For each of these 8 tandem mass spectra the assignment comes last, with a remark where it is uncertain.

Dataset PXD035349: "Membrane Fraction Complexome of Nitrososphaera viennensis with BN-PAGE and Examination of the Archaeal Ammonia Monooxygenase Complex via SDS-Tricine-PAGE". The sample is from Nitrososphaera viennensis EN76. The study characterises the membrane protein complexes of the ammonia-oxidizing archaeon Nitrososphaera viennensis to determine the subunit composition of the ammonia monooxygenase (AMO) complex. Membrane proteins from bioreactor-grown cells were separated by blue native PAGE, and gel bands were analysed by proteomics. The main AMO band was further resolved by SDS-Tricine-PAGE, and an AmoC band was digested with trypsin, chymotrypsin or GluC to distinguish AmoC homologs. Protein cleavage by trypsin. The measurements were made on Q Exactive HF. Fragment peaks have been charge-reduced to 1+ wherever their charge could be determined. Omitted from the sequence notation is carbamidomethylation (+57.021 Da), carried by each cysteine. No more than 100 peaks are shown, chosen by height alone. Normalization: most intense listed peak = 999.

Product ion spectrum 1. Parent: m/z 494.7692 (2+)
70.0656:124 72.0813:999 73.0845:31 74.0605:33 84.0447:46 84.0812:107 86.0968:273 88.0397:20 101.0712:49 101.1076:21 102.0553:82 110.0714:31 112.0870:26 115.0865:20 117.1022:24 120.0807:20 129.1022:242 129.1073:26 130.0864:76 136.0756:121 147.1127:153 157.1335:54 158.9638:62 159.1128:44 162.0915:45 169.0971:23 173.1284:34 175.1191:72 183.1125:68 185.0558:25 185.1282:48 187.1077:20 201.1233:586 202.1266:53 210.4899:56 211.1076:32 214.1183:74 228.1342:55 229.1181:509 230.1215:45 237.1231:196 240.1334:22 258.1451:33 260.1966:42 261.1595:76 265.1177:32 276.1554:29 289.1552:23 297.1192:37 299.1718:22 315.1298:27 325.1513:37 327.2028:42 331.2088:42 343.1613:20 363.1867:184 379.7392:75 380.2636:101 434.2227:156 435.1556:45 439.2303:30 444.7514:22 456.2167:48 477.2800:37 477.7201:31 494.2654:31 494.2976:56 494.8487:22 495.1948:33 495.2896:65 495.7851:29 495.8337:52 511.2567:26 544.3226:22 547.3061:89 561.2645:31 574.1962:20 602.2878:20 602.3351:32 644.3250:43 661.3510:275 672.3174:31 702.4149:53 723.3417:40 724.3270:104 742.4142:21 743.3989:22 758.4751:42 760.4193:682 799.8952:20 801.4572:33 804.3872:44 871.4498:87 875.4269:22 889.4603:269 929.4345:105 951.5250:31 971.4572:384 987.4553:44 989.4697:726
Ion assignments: 147.1127 is y(1) | 276.1554 is y(2) | 363.1867 is y(3) | 434.2227 is y(4) | 547.3061 is y(5) | 661.3510 is y(6) | 760.4193 is y(7) | 889.4603 is y(8) | 229.1181 is b(2) | 129.1022 is y(1)-H2O | 130.0864 is y(1)-NH3 | 258.1451 is y(2)-H2O | 644.3250 is y(6)-NH3 | 742.4142 is y(7)-H2O | 743.3989 is y(7)-NH3 | 871.4498 is y(8)-H2O | 211.1076 is b(2)-H2O | 201.1233 is a(2) | 157.1335 is int(LA-CO) | 185.1282 is int(LA) | 214.1183 is int(VN) | 228.1342 is int(NL) | 299.1718 is int(NLA) | 325.1513 is int(EVN-H2O) | 327.2028 is int(VNL) | 343.1613 is int(EVN) | 72.0813 is imm. V | 84.0447 is imm. E-H2O | 84.0812 is imm. K-NH3 | 86.0968 is imm. L/I | 101.1076 is imm. K | 102.0553 is imm. E | 73.0845 is imm. V M+1 | 202.1266 is a(2) M+1 | 230.1215 is b(2) M+1
Proposed peptide: VEVNLASEK
How sure: 99%
Chemical formula: C42H73N11O16 | Calculated mass: 987.5237 Da | Error: +0.2 ppm | Bond coverage: 8 of 8 | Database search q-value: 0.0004 | Protein match: Copper-exporting P-type ATPase A (copA1, A0A060HNB6)

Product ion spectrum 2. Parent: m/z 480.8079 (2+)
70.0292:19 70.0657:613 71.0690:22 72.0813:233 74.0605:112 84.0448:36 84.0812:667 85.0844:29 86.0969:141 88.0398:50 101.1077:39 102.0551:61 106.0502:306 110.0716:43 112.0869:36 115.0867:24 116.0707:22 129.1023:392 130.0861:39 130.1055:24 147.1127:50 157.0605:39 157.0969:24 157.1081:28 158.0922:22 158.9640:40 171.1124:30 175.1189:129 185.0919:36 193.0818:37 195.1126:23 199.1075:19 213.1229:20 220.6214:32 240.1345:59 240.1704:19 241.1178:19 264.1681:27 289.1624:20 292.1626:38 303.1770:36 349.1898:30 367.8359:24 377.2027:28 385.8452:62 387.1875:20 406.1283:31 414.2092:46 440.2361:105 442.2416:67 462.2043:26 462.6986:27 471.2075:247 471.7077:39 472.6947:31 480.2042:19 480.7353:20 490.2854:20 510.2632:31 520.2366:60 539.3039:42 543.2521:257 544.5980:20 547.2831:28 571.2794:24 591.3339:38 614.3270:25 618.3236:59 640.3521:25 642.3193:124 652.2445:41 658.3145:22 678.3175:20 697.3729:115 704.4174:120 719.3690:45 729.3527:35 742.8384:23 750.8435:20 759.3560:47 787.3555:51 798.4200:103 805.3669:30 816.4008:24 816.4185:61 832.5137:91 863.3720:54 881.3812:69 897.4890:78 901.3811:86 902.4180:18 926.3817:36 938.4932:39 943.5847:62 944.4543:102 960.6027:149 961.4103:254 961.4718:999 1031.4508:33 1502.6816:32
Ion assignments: 147.1127 is y(1) | 377.2027 is y(3) | 490.2854 is y(4) | 591.3339 is y(5) | 704.4174 is y(6) | 832.5137 is y(7) | 129.1023 is y(1)-H2O | 130.0861 is y(1)-NH3 | 240.1704 is b(2)-NH3 | 101.1077 is a(1) | 960.6027 is parent | 74.0605 is imm. T | 84.0448 is imm. E-H2O | 84.0812 is imm. K-NH3 | 86.0969 is imm. L/I | 102.0551 is imm. E | 85.0844 is imm. K-NH3 M+1 | 130.1055 is y(1)-H2O M+1
Proposed peptide: KKITLTEK
How sure: 90%
Chemical formula: C43H81N11O13 | Calculated mass: 959.6015 Da | Error: -0.3 ppm | Bond coverage: 6 of 7 | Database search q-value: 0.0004 | Protein match: Protein translocase subunit SecY (secY, A0A060HJD1)

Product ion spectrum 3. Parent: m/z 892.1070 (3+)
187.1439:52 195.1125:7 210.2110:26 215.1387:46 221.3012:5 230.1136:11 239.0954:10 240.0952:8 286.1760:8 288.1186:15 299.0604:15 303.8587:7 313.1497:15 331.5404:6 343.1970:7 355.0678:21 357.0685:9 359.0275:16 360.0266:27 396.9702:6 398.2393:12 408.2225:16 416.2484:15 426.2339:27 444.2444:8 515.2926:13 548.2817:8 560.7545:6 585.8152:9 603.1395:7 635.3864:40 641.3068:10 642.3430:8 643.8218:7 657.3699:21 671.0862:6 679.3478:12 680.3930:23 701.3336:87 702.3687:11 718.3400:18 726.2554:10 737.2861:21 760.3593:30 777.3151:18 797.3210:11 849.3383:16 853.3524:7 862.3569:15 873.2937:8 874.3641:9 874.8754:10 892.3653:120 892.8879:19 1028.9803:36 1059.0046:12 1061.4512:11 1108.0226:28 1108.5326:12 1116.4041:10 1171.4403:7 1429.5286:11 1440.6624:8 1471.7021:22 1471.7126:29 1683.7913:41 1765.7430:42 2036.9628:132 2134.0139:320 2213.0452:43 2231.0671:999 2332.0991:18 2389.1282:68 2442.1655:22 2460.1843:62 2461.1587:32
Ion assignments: 515.2926 is y(4) | 585.8152 is y(9)++ | 1471.7126 is y(12) | 1683.7913 is y(14) | 2036.9628 is y(17) | 2134.0139 is y(18) | 2231.0671 is y(19) | 2332.0991 is y(20) | 2389.1282 is y(21) | 2460.1843 is y(22) | 215.1387 is b(2) | 286.1760 is b(3) | 343.1970 is b(4) | 444.2444 is b(5) | 1059.0046 is y(18)-NH3++ | 2213.0452 is y(19)-H2O | 2442.1655 is y(22)-H2O | 426.2339 is b(5)-H2O | 187.1439 is a(2) | 416.2484 is a(5) | 195.1125 is int(PP) | 230.1136 is int(AGT) | 548.2817 is int(PPPQQ)
Proposed peptide: TLAGTPPPQQPDGEDIQREEKPDR
How sure: 90%
Chemical formula: C112H180N34O42 | Calculated mass: 2673.2994 Da | Error: -0.1 ppm | Bond coverage: 10 of 23 | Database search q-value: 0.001 | Protein match: histidine kinase (NVIE_005590, A0A060HDF3)

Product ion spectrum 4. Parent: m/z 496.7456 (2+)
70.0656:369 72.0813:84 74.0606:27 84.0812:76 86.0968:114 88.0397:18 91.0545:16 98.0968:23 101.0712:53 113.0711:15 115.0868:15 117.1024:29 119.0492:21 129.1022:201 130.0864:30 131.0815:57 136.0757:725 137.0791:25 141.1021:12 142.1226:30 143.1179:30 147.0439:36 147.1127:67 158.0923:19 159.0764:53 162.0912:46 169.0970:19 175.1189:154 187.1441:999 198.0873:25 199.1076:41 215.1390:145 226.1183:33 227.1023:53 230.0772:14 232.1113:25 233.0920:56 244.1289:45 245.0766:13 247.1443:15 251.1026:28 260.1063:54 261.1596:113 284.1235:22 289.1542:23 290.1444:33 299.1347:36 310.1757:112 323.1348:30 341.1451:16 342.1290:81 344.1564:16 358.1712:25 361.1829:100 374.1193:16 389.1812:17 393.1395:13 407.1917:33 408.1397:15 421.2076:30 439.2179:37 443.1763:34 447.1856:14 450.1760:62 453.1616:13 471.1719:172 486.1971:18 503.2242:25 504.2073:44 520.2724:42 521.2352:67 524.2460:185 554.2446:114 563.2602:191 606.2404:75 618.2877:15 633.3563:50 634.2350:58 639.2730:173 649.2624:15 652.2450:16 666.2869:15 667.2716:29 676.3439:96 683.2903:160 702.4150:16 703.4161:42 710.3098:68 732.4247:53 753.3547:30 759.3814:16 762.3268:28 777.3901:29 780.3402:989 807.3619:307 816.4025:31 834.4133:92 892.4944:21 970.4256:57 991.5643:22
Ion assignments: 175.1189 is y(1) | 290.1444 is y(2) | 450.1760 is y(3) | 563.2602 is y(4) | 676.3439 is y(5) | 777.3901 is y(6) | 834.4133 is y(7) | 159.0764 is b(2) | 158.0923 is y(1)-NH3 | 759.3814 is y(6)-H2O | 816.4025 is y(7)-H2O | 198.0873 is b(3)-H2O | 299.1347 is b(4)-H2O | 131.0815 is a(2) | 74.0606 is imm. T | 86.0968 is imm. L/I | 88.0397 is imm. D
Proposed peptide: ASGTILCDR
How sure: 90%
Chemical formula: C39H69N13O15S | Calculated mass: 991.4757 Da | Error: +1.0 ppm | Bond coverage: 7 of 8 | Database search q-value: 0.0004 | Protein match: histidine kinase (NVIE_001570, A0A060HME2)

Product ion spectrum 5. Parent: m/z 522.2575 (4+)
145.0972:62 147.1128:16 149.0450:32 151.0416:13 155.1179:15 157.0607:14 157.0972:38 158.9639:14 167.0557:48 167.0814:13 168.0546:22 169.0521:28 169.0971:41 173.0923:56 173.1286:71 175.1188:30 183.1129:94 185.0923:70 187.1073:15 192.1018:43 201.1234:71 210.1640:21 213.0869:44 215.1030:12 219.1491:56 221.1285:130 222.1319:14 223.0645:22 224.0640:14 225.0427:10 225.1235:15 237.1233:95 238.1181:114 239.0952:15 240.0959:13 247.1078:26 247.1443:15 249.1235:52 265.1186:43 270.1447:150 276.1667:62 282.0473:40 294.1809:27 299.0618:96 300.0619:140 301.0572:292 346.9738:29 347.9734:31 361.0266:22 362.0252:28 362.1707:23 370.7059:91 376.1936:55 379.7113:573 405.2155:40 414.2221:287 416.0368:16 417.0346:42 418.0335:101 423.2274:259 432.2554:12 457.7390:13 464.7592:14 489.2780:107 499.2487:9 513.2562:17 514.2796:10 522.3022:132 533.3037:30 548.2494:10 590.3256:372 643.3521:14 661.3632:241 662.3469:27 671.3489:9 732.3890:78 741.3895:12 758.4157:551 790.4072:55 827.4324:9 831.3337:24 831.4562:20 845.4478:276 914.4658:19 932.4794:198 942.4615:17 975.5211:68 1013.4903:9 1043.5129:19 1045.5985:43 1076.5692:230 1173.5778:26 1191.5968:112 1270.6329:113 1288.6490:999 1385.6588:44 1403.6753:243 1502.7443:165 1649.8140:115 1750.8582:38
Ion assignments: 175.1188 is y(1) | 276.1667 is y(2) | 533.3037 is y(4) | 662.3469 is y(5) | 790.4072 is y(6) | 975.5211 is y(8) | 1076.5692 is y(9) | 1191.5968 is y(10) | 1288.6490 is y(11) | 1403.6753 is y(12) | 1502.7443 is y(13) | 1649.8140 is y(14) | 1750.8582 is y(15) | 173.0923 is b(2) | 1173.5778 is y(10)-H2O | 1270.6329 is y(11)-H2O | 1385.6588 is y(12)-H2O | 145.0972 is a(2) | 1043.5129 is parent++ | 362.1707 is int(FVD) | 499.2487 is int(PDTGK)
Proposed peptide: ATYTFVDPDTGKQEKETR
How sure: 99%
Chemical formula: C90H140N24O33 | Calculated mass: 2085.0015 Da | Error: -0.3 ppm | Bond coverage: 14 of 17 | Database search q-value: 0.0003 | Protein match: ABC efflux transporter, FtsX-domain permease protein (NVIE_028560, A0A060HPR4)

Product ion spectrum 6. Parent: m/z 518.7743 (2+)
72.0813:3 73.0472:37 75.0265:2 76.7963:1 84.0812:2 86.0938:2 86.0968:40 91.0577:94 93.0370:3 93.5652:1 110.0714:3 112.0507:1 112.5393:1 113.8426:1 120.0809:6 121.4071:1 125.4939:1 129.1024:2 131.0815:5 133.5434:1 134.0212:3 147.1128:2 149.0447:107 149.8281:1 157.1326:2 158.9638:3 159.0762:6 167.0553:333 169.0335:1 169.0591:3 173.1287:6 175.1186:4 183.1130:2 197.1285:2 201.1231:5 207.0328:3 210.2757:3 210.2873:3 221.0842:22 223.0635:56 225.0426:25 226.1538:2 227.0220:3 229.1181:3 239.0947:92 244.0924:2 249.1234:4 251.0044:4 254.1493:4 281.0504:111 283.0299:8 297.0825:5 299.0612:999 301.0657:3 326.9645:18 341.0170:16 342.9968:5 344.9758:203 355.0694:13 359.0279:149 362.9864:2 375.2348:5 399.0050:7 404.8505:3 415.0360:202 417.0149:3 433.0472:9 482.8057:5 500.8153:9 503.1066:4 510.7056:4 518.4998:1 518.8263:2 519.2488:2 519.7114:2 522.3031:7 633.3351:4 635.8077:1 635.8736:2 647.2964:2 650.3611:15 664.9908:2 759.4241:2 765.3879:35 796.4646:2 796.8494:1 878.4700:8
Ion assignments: 175.1186 is y(1) | 375.2348 is y(3) | 522.3031 is y(4) | 650.3611 is y(5) | 765.3879 is y(6) | 878.4700 is y(7) | 159.0762 is b(2) | 633.3351 is y(5)-NH3 | 254.1493 is b(3)-H2O | 131.0815 is a(2) | 86.0968 is imm. L/I | 120.0809 is imm. F
Proposed peptide: ASIDQFSLR
How sure: 90%
Chemical formula: C45H73N13O15 | Calculated mass: 1035.5349 Da | Error: -0.8 ppm | Bond coverage: 6 of 8 | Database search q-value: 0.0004 | Protein match: Uncharacterized protein (NVIE_021690, A0A060HIP8)

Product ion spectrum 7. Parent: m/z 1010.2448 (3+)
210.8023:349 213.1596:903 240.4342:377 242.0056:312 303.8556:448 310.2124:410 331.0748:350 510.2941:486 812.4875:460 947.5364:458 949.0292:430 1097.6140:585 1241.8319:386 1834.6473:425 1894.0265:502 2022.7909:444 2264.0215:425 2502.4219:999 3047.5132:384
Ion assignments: 812.4875 is y(7) | 1894.0265 is y(17) | 947.5364 is y(17)++ | 213.1596 is b(2) | 510.2941 is b(5)-H2O | 310.2124 is int(PIV)
Proposed peptide: IVVTDPIVLNAPDVGEIEITKPINLIDK
How sure: 60%

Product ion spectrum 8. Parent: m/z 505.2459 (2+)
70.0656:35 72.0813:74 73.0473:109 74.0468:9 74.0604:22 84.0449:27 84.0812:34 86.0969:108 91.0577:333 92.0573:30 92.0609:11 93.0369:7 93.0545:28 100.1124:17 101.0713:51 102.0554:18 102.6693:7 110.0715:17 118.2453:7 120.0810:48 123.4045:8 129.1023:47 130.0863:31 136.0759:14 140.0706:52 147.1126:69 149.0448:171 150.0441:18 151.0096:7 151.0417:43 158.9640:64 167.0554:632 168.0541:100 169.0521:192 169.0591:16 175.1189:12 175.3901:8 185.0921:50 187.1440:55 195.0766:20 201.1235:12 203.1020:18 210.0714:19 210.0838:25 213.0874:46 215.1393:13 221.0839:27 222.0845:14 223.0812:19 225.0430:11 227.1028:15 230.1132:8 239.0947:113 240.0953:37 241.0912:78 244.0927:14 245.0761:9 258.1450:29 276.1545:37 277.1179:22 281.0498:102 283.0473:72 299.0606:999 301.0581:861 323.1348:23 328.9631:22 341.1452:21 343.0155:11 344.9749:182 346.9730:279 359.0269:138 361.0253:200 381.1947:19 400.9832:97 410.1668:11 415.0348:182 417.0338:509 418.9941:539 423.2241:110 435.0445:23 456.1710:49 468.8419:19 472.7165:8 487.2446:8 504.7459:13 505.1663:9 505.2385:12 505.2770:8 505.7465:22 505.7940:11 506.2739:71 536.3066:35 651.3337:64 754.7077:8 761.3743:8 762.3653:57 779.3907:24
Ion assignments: 147.1126 is y(1) | 276.1545 is y(2) | 423.2241 is y(3) | 536.3066 is y(4) | 651.3337 is y(5) | 779.3907 is y(6) | 129.1023 is y(1)-H2O | 130.0863 is y(1)-NH3 | 258.1450 is y(2)-H2O | 761.3743 is y(6)-H2O | 762.3653 is y(6)-NH3 | 381.1947 is y(6)-H2O++ | 213.0874 is b(2)-H2O | 341.1452 is b(3)-H2O | 456.1710 is b(4)-H2O | 102.0554 is a(1) | 203.1020 is a(2) | 74.0604 is imm. T | 84.0449 is imm. E-H2O | 84.0812 is imm. K-NH3 | 86.0969 is imm. L/I | 101.0713 is imm. Q | 120.0810 is imm. F
Proposed peptide: ETQDIFEK
How sure: 90%
Chemical formula: C44H68N10O17 | Calculated mass: 1008.4764 Da | Error: +0.8 ppm | Bond coverage: 6 of 7 | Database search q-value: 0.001 | Protein match: Putative FeS cluster assembly protein sufD (sufD, A0A060HQN8)